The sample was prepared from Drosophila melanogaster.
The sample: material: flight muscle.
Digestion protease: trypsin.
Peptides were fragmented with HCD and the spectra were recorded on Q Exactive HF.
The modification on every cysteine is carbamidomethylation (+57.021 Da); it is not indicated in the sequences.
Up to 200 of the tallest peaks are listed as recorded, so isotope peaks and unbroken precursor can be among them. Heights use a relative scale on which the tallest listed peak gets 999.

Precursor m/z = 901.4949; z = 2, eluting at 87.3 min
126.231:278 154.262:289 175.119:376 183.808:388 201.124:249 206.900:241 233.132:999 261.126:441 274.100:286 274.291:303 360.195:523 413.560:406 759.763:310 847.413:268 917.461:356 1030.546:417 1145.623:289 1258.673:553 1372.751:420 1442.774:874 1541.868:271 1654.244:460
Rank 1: M[Oxidation]IVALDLLSGLAEGLDR (very likely)
Theoretical neutral mass: 1800.9655 Da
Precursor error: +5.4 ppm
Share of listed intensity explained: 56%
Bond coverage: 6 of 16
Protein match: Transportin-1 (Tnpo, Q86PD5)
Location: 644-660
Taxon: Drosophila melanogaster
Precursor neutral mass: 1800.975 Da
Order taken from the database: M1-I2, A4-L5, D6-L7, S9-D16
Peaks accounted for:
* 175.119 = y1 +R
* 917.461 = y9
* 1030.546 = y10 +L
* 1258.673 = y12 +DL
* 1442.774 = y14 +AL
* 1541.868 = y15 +V
* 261.126 = b2 +M[Oxidation]I
* 360.195 = b3 +V
* 233.132 = a2
* 201.124 = internal LS